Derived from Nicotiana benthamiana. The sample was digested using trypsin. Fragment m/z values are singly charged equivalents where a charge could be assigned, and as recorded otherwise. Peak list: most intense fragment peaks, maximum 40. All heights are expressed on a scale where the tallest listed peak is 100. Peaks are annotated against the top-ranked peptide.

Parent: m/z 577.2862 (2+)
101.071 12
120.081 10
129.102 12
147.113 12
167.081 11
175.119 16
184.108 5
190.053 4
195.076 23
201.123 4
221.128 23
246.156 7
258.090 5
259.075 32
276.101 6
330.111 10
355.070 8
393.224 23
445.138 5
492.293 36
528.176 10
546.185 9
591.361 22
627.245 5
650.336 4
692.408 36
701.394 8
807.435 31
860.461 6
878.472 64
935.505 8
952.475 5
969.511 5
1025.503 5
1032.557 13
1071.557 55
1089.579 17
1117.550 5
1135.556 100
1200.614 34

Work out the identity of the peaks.
| m/z | ion |
|---|---|
| 175.119 | y1 |
| 246.156 | y2 |
| 393.224 | y3 |
| 492.293 | y4 |
| 591.361 | y5 |
| 692.408 | y6 |
| 807.435 | y7 |
| 878.472 | y8 |
| 1025.503 | y9 |
| 276.101 | b2 |
| 860.461 | y8-H2O |
| 258.090 | b2-H2O |
| 259.075 | b2-NH3 |
| 330.111 | b3-NH3 |
| 445.138 | b4-NH3 |
| 546.185 | b5-NH3 |
| 101.071 | a1 |
| 201.123 | TV internal |
| 120.081 | imm. F |

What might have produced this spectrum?
#1 QM(ox)ADTVVFAR | 0.99

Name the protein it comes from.
Thioredoxin-like protein CDSP32, chloroplastic (LOC104220822, A0A1U7VUN9, Nicotiana sylvestris), residues 228 to 237 (other genes whose proteins hold it: 1).

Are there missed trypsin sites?
Missed sites: 0.

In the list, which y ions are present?
y1, y2, y3, y4, y5, y6, y7, y8 and y9.